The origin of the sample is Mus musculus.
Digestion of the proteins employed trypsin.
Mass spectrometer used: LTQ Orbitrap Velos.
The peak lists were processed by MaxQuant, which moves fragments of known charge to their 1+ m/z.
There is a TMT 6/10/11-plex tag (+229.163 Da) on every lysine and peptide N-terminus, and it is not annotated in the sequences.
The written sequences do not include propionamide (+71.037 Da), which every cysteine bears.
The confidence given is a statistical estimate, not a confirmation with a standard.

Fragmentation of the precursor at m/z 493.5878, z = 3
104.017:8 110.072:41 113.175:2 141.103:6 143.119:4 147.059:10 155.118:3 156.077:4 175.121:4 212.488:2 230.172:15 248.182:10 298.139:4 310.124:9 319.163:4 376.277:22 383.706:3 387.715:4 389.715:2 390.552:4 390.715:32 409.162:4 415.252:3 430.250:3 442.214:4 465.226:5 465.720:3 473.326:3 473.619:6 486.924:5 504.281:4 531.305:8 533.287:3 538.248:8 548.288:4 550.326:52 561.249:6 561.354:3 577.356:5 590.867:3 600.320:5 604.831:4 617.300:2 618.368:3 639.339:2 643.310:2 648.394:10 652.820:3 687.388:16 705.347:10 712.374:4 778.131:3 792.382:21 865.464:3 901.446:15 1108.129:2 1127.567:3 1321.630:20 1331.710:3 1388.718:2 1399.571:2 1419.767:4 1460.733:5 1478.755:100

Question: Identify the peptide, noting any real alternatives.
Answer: EATCSHCK
Probability correct: 0.99

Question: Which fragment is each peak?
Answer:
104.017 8 ?
110.072 41 imm(H)
113.175 2 ?
141.103 6 ?
143.119 4 ?
147.059 10 ?
155.118 3 ?
156.077 4 ?
175.121 4 ?
212.488 2 ?
230.172 15 whole tag
248.182 10 ?
298.139 4 ?
310.124 9 ?
319.163 4 ?
376.277 22 y1
383.706 3 ?
387.715 4 y4 2+
389.715 2 ?
390.552 4 ?
390.715 32 ?
409.162 4 ?
415.252 3 ?
430.250 3 b2
442.214 4 ?
465.226 5 b6 2+
465.720 3 ?
473.326 3 ?
473.619 6 ?
486.924 5 ?
504.281 4 ?
531.305 8 b3
533.287 3 ?
538.248 8 ?
548.288 4 ?
550.326 52 y2
561.249 6 ?
561.354 3 ?
577.356 5 ?
590.867 3 ?
600.320 5 ?
604.831 4 ?
617.300 2 ?
618.368 3 ?
639.339 2 ?
643.310 2 ?
648.394 10 ?
652.820 3 ?
687.388 16 y3
705.347 10 b4
712.374 4 ?
778.131 3 ?
792.382 21 b5
865.464 3 ?
901.446 15 ?
1108.129 2 ?
1127.567 3 ?
1321.630 20 ?
1331.710 3 ?
1388.718 2 ?
1399.571 2 ?
1419.767 4 ?
1460.733 5 ?
1478.755 100 p

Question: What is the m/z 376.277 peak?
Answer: The peak at m/z 376.277 comes from y1, that is, the last residue (K), charge 1+.

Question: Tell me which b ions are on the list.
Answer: b2, b3, b4, b5 and b6.